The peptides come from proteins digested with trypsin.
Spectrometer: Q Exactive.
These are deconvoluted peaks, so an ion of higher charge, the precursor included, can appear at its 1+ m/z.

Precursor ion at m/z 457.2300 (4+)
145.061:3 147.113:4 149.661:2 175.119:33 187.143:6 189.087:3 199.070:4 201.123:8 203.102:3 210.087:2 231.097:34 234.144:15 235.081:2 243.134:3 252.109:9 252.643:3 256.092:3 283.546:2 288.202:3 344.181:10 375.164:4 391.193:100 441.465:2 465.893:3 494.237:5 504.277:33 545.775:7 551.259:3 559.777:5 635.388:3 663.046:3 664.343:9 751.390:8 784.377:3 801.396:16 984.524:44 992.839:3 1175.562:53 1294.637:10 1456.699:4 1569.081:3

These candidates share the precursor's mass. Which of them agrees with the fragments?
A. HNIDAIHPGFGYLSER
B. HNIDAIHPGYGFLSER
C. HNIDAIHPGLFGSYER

HNIDAIHPGYGFLSER, candidate B.

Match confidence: 0.99
Fragment matches: 175.119 y(1), 391.193 y(3), 504.277 y(4), 252.643 y(4)++, 252.109 b(2), 551.259 b(5), 664.343 b(6), 801.396 b(7), 559.777 b(10)++, 1175.562 b(11), 235.081 b(2)-NH3, 784.377 b(7)-NH3, 201.123 internal LS, 375.164 internal PGYG